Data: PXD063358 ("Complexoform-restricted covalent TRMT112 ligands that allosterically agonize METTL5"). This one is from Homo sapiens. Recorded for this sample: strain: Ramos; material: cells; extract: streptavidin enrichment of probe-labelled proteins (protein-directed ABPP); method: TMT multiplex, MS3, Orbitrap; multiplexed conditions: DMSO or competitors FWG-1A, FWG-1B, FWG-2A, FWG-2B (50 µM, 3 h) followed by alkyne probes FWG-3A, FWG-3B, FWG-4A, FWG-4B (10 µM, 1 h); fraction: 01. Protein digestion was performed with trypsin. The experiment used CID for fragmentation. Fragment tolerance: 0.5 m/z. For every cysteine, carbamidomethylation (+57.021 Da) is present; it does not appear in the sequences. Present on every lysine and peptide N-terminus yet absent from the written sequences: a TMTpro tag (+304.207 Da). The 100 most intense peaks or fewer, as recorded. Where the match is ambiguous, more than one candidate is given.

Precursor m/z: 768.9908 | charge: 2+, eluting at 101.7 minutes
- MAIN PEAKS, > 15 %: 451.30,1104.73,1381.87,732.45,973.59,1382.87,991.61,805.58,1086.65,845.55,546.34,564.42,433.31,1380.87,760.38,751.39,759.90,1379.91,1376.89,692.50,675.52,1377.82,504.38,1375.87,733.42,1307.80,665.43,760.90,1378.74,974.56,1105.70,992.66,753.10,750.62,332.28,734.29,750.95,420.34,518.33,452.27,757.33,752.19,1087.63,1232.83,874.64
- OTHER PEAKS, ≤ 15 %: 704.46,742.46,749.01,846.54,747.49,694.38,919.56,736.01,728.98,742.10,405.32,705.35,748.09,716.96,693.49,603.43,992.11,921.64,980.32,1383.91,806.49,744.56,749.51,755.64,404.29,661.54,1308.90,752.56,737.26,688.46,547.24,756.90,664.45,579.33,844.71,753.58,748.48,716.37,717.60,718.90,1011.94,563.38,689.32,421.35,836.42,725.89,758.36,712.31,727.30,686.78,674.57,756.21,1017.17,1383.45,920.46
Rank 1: QLWLQLK
Confidence: very strong, 99%
PTMs: only the fixed ones | Chemical formula: C61[13C]14H123N13[15N]4O16 | Calculated monoisotopic mass: 1535.9685 Da | Mass error: -0.9 ppm | Explained intensity: 45% | Backbone bonds with an ion: 6 of 6 | Species: Homo sapiens | Residues whose order the peaks leave open: none
Annotation:
a1 405.32
b1 433.31
y1 451.30
y1 iso1 452.27
a2 518.33
b2 546.34
b2 iso1 547.24
y2 564.42
y3 692.50
y3 iso1 693.49
a3 704.46
b3 732.45
b3 iso1 733.42
prec-18^2 760.38
y4 805.58
y4 iso1 806.49
b4 845.55
b4 iso1 846.54
b5 973.59
b5 iso1 974.56
y5 991.61
b6 1086.65
b6 iso1 1087.63
y6 1104.73
y6 iso1 1105.70